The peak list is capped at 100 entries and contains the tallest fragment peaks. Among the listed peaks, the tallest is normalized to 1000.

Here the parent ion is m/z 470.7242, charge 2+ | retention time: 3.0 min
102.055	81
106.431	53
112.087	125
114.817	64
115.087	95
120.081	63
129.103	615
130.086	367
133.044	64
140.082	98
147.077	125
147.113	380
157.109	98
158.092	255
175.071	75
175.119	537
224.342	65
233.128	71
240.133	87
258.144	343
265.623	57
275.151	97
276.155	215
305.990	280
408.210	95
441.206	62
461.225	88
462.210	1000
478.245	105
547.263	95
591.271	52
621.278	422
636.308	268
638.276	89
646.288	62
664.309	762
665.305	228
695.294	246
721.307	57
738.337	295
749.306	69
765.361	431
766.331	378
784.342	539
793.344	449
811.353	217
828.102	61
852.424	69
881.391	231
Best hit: RYSAC(cam)GAR
Confidence: firm
Share of listed intensity explained: 40%
Cleavages seen: 6 of 7
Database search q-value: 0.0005
Source protein: Aminotransferase (aspB, Q18BK6)
Location: 236-243
Species: Clostridioides difficile
Explained peaks:
prec-NH3 2+ 462.210
y7 784.342
y1 175.119
y6 621.278
b7 766.331
a7 738.337
y1-NH3 158.092
b6 695.294
imm(R-NH3) 112.087
b4 478.245
y1-H2O 157.109
b5 638.276
b7-NH3 749.306
imm(C(cam)) 133.044

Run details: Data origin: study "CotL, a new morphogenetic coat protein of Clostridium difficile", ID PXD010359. The sample under study is from Clostridioides difficile 630. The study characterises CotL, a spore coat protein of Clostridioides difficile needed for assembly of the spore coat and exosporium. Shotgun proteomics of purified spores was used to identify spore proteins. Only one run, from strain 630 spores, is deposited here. Conditions of this sample: strain: 630; material: spores; extract: total spore proteins, urea 8 M. Protein cleavage by trypsin. Instrument: Q Exactive HF, HCD.